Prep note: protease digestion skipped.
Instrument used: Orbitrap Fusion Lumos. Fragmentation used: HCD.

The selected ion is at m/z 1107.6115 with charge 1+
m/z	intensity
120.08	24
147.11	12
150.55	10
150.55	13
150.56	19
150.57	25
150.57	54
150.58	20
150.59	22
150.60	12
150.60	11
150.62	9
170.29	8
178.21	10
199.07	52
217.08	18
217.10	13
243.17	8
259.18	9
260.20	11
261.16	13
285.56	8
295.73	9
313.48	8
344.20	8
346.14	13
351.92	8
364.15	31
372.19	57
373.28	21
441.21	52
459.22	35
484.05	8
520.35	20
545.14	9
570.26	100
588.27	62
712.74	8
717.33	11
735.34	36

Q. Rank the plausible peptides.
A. {"(pyro)-QIFSEFLLK": 0.99}

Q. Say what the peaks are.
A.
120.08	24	imm. F
147.11	12	y1
150.55	10	?
150.55	13	?
150.56	19	?
150.57	25	?
150.57	54	?
150.58	20	?
150.59	22	?
150.60	12	?
150.60	11	?
150.62	9	?
170.29	8	?
178.21	10	?
199.07	52	internal SE-18
217.08	18	internal SE
217.10	13	?
243.17	8	?
259.18	9	?
260.20	11	y2
261.16	13	internal IF
285.56	8	?
295.73	9	?
313.48	8	?
344.20	8	a3
346.14	13	internal FSE-18
351.92	8	?
364.15	31	internal FSE
372.19	57	b3
373.28	21	y3
441.21	52	b4-18
459.22	35	b4
484.05	8	?
520.35	20	y4
545.14	9	?
570.26	100	b5-18
588.27	62	b5
712.74	8	?
717.33	11	b6-18
735.34	36	b6

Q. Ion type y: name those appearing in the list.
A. y1, y2, y3 and y4.

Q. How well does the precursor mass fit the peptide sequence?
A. Since the calculated m/z is 1107.6085, the error works out to +2.7 ppm.

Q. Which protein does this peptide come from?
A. Dual E2 ubiquitin-conjugating enzyme/E3 ubiquitin-protein ligase BIRC6 (BIRC6, Q9NR09), residues 2806 to 2814.

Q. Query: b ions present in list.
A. b3, b4, b5 and b6.